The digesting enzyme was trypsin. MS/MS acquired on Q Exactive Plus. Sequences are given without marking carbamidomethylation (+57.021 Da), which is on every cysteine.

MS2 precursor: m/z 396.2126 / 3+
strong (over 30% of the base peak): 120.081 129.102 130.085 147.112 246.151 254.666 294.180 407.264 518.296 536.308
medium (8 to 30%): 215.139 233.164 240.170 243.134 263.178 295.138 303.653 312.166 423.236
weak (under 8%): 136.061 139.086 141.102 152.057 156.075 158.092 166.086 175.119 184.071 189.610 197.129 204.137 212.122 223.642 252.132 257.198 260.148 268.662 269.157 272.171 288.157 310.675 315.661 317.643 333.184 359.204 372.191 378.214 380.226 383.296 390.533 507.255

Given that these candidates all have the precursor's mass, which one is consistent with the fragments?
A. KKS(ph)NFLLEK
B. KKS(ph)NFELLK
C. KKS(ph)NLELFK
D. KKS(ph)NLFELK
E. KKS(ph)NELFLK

The answer is C, KKS(ph)NLELFK.

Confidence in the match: 98%
What each peak is:
120.081 → immonium F
129.102 → b2++
147.112 → y1
294.180 → y2
130.085 → y1-NH3
518.296 → y4-H2O
407.264 → y3
536.308 → y4
243.134 → LE internal
240.170 → b2-NH3
215.139 → LE-CO internal
390.533 → parent-NH3+++
260.148 → y4-NH3++
257.198 → b2
268.662 → y4++
204.137 → y3++